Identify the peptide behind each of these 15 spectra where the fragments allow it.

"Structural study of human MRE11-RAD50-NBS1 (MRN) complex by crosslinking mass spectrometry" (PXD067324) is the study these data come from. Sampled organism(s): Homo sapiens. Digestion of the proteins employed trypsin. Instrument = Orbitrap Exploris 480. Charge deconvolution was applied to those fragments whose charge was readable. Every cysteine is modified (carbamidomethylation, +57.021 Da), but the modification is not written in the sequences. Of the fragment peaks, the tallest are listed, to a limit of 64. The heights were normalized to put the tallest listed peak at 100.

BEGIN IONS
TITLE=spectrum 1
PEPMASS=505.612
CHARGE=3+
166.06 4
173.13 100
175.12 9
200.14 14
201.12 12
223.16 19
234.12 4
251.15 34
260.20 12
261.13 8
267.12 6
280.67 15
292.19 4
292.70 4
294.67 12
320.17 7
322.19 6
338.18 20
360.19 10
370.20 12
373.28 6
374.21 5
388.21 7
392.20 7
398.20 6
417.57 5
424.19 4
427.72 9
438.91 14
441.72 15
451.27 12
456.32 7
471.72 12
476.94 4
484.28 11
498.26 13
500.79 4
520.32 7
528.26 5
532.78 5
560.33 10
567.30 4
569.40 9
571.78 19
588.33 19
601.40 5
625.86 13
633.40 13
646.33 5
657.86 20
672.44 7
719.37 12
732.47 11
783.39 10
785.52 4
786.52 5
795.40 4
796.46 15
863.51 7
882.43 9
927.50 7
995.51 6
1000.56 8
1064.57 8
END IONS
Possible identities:
#1 SLHLHMYLM[Oxidation]LLK: 99%
Peak identities: 173.13: a2, 201.12: b2, 223.16: LH-CO internal, 251.15: LH internal, 260.20: y2, 261.13: LM[Oxidation] internal, 294.67: b5 2+, 320.17: b3-H2O, 338.18: b3, 360.19: b6 2+, 373.28: y3, 374.21: LM[Oxidation]L internal, 388.21: HLH internal, 424.19: YLM[Oxidation] internal, 438.91: y10 3+, 441.72: b7 2+, 451.27: b4, 456.32: y4-CH4SO, 484.28: precursor-CH4SO 3+, 498.26: b8 2+, 500.79: y8-CH4SO 2+, 520.32: y4, 532.78: y8 2+, 560.33: a5, 569.40: y5-CH4SO, 571.78: b9 2+, 588.33: b5, 625.86: y10-CH4SO 2+, 633.40: y5, 657.86: y10 2+, 719.37: b6, 732.47: y6-CH4SO, 796.46: y6, 863.51: y7-CH4SO, 882.43: b7, 927.50: y7, 995.51: b8, 1000.56: y8-CH4SO, 1064.57: y8

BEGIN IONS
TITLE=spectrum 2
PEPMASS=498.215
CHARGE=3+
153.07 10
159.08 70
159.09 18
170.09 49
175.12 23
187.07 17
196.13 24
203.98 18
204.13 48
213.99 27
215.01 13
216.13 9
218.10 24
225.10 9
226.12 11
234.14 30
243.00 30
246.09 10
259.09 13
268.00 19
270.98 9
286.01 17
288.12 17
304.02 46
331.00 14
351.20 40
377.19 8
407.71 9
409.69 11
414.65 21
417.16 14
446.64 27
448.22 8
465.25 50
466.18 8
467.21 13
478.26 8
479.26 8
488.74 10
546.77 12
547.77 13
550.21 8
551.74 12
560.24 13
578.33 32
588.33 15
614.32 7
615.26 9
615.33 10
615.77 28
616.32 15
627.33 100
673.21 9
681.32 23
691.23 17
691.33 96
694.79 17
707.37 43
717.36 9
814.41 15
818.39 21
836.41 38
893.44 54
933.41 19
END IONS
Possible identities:
#1 NMQWDHCTSVSK: 99%
Peak identities: 159.09: imm W, 216.13: y2-H2O, 218.10: a2, 234.14: y2, 246.09: b2, 409.69: y7 2+, 467.21: y8 2+, 551.74: y9-NH3 2+, 560.24: y9 2+, 615.77: y10-NH3 2+, 681.32: y6, 818.39: y7, 933.41: y8

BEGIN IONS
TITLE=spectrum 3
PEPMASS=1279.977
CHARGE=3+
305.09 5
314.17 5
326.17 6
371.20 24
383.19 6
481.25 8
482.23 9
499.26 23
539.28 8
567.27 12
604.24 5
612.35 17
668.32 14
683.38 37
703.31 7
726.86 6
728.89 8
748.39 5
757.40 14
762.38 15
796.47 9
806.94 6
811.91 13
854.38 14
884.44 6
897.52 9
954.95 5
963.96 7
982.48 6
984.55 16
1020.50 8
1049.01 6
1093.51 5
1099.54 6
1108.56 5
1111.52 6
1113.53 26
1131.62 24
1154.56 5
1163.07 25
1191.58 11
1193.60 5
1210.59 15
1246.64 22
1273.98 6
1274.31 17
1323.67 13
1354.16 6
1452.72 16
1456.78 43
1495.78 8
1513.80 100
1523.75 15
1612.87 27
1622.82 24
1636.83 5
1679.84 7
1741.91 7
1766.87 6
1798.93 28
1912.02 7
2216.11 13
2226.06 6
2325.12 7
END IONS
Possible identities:
#1 MAINHTGEKEVLEAVGSCLGEVGPIDFSTIAIQHSK: 99%
Peak identities: 305.09: GSC internal, 314.17: LEA internal, 326.17: PID internal, 371.20: y3, 383.19: EVGP internal, 481.25: y4-H2O, 482.23: y4-NH3, 499.26: y4, 539.28: a5, 567.27: b5, 612.35: y5, 668.32: b6, 683.38: y6, 726.86: b13 2+, 728.89: y13 2+, 757.40: y14 2+, 762.38: b14 2+, 796.47: y7, 806.94: y15 2+, 811.91: b15 2+, 854.38: b8, 897.52: y8, 954.95: b18-H2O 2+, 963.96: b18 2+, 982.48: b9, 984.55: y9, 1020.50: b19 2+, 1049.01: b20 2+, 1093.51: b10-H2O, 1108.56: y21 2+, 1111.52: b10, 1113.53: b21 2+, 1131.62: y10, 1154.56: b22-NH3 2+, 1163.07: b22 2+, 1191.58: b23 2+, 1193.60: y23 2+, 1210.59: b11, 1246.64: y11, 1273.98: precursor-H2O 3+, 1274.31: precursor-NH3 3+, 1323.67: b12, 1354.16: b26 2+, 1452.72: b13, 1456.78: y13, 1495.78: y14-H2O, 1513.80: y14, 1523.75: b14, 1612.87: y15, 1622.82: b15, 1679.84: b16, 1741.91: y16, 1766.87: b17, 1798.93: y17, 1912.02: y18, 2216.11: y21, 2226.06: b21, 2325.12: b22

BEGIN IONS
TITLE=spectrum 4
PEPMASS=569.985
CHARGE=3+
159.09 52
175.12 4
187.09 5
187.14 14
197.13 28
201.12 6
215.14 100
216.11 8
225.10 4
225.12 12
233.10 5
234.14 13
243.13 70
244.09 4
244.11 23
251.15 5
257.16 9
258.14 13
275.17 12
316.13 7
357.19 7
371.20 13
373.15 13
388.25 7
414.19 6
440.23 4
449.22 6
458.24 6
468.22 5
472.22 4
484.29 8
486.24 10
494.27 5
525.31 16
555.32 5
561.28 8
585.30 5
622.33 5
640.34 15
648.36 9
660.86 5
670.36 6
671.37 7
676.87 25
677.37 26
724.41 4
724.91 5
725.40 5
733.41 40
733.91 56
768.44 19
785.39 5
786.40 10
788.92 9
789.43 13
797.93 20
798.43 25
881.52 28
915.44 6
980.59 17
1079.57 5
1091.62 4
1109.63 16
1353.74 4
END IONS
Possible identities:
#1 IELGWEVIKDHLQK: 99%
Peak identities: 159.09: imm W, 215.14: a2, 216.11: GW-CO internal, 225.12: b2-H2O, 243.13: b2, 244.11: GW internal, 251.15: HL internal, 257.16: y2-H2O, 258.14: y2-NH3, 275.17: y2, 316.13: WE internal, 357.19: LGW internal, 373.15: GWE internal, 388.25: y3, 472.22: GWEV internal, 486.24: ELGW internal, 494.27: IKDH internal, 525.31: y4, 555.32: y9 2+, 622.33: y5-H2O, 640.34: y5, 648.36: y10 2+, 676.87: y11 2+, 677.37: y11 2+ isotope, 724.41: y12-H2O 2+, 724.91: y12-H2O 2+ isotope, 733.41: y12 2+, 733.91: y12 2+ isotope, 768.44: y6, 788.92: y13-H2O 2+, 789.43: y13-H2O 2+ isotope, 797.93: y13 2+, 798.43: y13 2+ isotope, 881.52: y7, 980.59: y8, 1091.62: y9-H2O, 1109.63: y9

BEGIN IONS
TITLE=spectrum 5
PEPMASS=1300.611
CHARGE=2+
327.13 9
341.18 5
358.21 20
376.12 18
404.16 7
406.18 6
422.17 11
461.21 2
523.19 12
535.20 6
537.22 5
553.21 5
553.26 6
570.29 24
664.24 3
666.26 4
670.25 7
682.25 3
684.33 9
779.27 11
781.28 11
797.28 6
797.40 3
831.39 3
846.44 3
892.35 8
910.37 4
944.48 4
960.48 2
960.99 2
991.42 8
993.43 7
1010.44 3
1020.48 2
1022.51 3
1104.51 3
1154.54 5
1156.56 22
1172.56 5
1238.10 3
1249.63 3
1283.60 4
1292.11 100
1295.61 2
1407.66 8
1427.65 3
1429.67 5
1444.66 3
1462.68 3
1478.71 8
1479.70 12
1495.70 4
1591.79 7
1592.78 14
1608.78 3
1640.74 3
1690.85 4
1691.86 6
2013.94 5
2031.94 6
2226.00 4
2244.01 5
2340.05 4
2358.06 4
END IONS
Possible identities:
#1 [Gln->pyro-Glu]-QFFM[Oxidation]EDIVLANHPDIFNPDNPK: 99%
Peak identities: 327.13: NPD internal, 341.18: y3-NH3, 358.21: y3, 406.18: b3, 535.20: b4-H2O, 553.21: b4, 553.26: y5-NH3, 570.29: y5, 664.24: b5-H2O, 682.25: b5, 684.33: y6, 779.27: b6-H2O, 797.28: b6, 831.39: y7, 892.35: b7-H2O, 910.37: b7, 944.48: y8, 991.42: b8-H2O, 1104.51: b9-H2O, 1156.56: y10, 1292.11: precursor-NH3 2+, 1407.66: y12, 1444.66: b12, 1478.71: y13, 1479.70: y13 isotope, 1591.79: y14, 1690.85: y15, 1691.86: y15 isotope, 2226.00: b19-NH3

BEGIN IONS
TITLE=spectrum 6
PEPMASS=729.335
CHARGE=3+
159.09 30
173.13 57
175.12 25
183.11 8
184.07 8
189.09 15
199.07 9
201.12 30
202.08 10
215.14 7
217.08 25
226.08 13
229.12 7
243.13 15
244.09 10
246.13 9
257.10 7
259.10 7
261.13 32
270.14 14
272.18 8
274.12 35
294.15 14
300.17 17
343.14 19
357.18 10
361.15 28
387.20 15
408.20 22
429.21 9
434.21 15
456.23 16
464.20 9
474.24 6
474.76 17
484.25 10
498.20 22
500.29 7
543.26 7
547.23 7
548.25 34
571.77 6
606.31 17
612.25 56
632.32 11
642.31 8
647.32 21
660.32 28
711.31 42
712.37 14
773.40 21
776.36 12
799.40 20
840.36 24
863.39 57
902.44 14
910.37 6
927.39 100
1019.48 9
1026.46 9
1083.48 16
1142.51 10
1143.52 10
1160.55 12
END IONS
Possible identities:
#1 LCSLWLENSGVSEVNGM[Oxidation]M[Oxidation]K: 99%
Peak identities: 159.09: imm W, 173.13: SL-CO internal, 183.11: SL-H2O internal, 184.07: NS-H2O internal, 189.09: SE-CO internal, 199.07: SE-H2O internal, 201.12: SL internal, 202.08: NS internal, 215.14: LE-CO internal, 217.08: SE internal, 226.08: EN-H2O internal, 229.12: EV internal, 243.13: LE internal, 244.09: EN internal, 246.13: a2, 259.10: NSG internal, 272.18: LW-CO internal, 274.12: b2, 294.15: y2, 300.17: LW internal, 343.14: b3-H2O, 357.18: LEN internal, 361.15: b3, 387.20: SLW internal, 429.21: WLE internal, 434.21: y4-CH4SO, 456.23: b4-H2O, 464.20: y8 2+, 474.24: b4, 498.20: y4, 500.29: SLWL internal, 543.26: WLEN internal, 547.23: CSLW internal, 548.25: y5-CH4SO, 612.25: y5, 632.32: a5, 642.31: b5-H2O, 647.32: y6-CH4SO, 660.32: b5, 711.31: y6, 773.40: b6, 776.36: y7-CH4SO, 840.36: y7, 863.39: y8-CH4SO, 902.44: b7, 910.37: y8-NH3, 927.39: y8, 1019.48: y10-CH4SO, 1026.46: y9, 1083.48: y10, 1143.52: b10-NH3, 1160.55: b10

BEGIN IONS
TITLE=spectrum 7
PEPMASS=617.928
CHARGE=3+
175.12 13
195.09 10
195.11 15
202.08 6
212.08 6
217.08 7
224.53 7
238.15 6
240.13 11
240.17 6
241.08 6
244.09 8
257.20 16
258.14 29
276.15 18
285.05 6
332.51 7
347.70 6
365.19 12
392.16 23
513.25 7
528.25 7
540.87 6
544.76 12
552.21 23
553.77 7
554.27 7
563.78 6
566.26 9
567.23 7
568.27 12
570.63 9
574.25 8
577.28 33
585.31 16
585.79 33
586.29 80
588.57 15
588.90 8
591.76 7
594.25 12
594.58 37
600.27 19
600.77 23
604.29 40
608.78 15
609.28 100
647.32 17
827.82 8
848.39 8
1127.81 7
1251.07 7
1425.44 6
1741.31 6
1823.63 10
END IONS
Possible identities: not identified

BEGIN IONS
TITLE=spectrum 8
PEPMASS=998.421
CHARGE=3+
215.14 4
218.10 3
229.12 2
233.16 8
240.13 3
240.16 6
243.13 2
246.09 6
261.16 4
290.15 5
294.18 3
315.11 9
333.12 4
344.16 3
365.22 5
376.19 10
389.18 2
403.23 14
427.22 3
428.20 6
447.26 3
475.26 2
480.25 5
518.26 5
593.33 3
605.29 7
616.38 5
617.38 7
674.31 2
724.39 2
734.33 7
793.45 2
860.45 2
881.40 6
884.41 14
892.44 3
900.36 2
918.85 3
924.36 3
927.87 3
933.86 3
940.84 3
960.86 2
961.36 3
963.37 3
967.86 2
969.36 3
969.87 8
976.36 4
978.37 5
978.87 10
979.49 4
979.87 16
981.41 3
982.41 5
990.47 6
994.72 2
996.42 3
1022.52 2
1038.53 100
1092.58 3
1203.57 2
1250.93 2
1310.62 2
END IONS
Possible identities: unidentified

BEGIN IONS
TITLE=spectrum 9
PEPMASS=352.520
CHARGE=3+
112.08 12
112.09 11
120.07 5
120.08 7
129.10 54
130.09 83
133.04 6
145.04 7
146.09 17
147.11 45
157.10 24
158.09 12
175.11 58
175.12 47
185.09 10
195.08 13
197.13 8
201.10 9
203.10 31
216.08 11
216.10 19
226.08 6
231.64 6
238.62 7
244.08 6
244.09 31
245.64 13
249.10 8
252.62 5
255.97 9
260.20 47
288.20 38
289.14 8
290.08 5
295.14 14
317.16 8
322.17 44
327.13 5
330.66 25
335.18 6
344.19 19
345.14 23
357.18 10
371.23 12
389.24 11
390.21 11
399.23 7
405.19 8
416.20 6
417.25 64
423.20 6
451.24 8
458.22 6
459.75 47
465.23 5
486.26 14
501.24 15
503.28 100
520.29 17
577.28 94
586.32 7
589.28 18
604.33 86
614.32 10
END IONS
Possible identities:
#1 HNQRPTFR: 60%
Peak identities: 112.09: imm R-NH3, 120.08: imm F, 158.09: y1-NH3, 175.12: y1, 317.16: b5 2+, 451.24: y7-NH3 2+, 459.75: y7 2+, 520.29: y4

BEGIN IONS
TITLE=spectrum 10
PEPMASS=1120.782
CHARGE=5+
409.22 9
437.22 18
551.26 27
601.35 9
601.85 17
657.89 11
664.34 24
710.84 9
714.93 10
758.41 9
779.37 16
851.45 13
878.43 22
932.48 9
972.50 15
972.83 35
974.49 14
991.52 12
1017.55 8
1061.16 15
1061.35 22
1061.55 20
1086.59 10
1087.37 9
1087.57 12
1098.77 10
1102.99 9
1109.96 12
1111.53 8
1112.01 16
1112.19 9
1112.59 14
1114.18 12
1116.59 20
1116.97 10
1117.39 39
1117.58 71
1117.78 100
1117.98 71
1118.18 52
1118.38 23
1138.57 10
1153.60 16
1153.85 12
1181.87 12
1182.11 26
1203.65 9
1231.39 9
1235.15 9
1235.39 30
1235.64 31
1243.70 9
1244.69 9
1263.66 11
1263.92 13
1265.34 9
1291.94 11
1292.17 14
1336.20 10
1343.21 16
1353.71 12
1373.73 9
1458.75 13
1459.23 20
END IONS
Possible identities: unidentified

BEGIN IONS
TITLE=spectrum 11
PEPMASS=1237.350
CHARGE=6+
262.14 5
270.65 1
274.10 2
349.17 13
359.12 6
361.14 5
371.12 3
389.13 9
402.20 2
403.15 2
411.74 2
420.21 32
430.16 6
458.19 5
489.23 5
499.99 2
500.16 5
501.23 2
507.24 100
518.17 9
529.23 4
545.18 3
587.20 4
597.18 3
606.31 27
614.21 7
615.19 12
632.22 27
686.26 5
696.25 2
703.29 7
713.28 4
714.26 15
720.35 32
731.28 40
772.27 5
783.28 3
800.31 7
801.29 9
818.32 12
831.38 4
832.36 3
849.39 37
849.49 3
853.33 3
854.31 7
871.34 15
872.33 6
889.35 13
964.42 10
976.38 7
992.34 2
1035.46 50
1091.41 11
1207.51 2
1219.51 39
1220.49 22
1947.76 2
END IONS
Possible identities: no peptide assigned

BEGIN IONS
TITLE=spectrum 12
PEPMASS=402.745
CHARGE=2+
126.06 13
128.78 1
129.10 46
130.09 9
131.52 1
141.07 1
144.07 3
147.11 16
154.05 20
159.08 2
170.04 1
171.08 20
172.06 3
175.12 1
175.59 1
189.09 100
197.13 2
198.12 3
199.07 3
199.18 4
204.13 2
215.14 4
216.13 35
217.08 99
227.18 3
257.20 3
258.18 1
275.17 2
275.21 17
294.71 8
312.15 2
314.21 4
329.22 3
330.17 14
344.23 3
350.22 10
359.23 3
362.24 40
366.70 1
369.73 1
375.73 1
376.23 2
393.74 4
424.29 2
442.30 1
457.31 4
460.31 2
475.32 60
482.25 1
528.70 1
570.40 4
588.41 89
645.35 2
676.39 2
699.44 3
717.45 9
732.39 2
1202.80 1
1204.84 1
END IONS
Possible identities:
#1 SEILSKK: 95%
Peak identities: 129.10: y1-H2O, 130.09: y1-NH3, 147.11: y1, 189.09: a2, 198.12: SK-H2O internal, 199.07: b2-H2O, 199.18: IL-CO internal, 216.13: SK internal, 217.08: b2, 227.18: IL internal, 257.20: y2-H2O, 258.18: y2-NH3, 275.21: y2, 294.71: y5 2+, 312.15: b3-H2O, 314.21: ILS internal, 329.22: LSK internal, 330.17: b3, 344.23: y3-H2O, 350.22: y6-H2O 2+, 359.23: y6 2+, 362.24: y3, 393.74: precursor-H2O 2+, 442.30: ILSK internal, 457.31: y4-H2O, 475.32: y4, 570.40: y5-H2O, 588.41: y5, 699.44: y6-H2O, 717.45: y6

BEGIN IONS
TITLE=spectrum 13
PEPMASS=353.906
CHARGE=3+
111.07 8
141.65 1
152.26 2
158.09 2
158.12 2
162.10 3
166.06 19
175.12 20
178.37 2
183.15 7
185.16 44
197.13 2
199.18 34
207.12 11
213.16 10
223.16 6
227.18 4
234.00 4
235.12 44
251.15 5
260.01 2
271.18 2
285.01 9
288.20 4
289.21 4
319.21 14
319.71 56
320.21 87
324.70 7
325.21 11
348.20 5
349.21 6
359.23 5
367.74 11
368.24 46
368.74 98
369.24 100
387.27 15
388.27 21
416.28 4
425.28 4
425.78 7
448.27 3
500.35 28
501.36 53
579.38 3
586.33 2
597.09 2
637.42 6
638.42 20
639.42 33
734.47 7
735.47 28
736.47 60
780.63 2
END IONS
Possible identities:
#1 VLIPHLVIR: 99%
Peak identities: 158.09: y1-NH3, 175.12: y1, 185.16: a2, 213.16: b2, 271.18: y2-NH3, 288.20: y2, 319.21: y5 2+, 367.74: y6 2+, 387.27: y3, 500.35: y4, 637.42: y5, 734.47: y6

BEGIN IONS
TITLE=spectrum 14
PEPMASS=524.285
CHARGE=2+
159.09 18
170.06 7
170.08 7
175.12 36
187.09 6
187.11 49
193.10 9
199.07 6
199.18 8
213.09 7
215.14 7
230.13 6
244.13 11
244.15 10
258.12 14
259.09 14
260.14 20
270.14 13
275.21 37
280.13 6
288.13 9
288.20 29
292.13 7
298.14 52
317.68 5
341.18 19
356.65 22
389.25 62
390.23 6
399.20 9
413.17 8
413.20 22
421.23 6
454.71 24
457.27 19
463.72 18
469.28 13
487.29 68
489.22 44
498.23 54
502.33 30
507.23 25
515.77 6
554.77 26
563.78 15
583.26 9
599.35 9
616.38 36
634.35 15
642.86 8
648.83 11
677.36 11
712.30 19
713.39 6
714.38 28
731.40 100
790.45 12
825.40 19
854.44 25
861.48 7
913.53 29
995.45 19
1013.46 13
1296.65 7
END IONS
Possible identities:
#1 WAILNVM[Oxidation]GK: 55%
Peak identities: 159.09: imm W, 187.11: y2-NH3, 230.13: a2, 258.12: b2, 515.77: precursor-NH3 2+, 677.36: y6, 790.45: y7, 861.48: y8

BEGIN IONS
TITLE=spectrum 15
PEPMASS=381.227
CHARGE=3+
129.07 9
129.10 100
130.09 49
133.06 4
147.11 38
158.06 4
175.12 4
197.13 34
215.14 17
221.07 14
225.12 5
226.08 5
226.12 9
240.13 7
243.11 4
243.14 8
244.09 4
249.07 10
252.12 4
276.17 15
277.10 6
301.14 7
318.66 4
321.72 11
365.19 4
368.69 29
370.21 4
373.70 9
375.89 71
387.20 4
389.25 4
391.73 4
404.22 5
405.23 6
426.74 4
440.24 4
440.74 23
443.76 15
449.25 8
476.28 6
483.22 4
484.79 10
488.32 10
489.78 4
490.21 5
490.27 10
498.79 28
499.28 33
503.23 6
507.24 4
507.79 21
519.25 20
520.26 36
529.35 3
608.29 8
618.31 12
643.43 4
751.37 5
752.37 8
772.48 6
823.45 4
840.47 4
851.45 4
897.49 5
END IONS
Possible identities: no confident match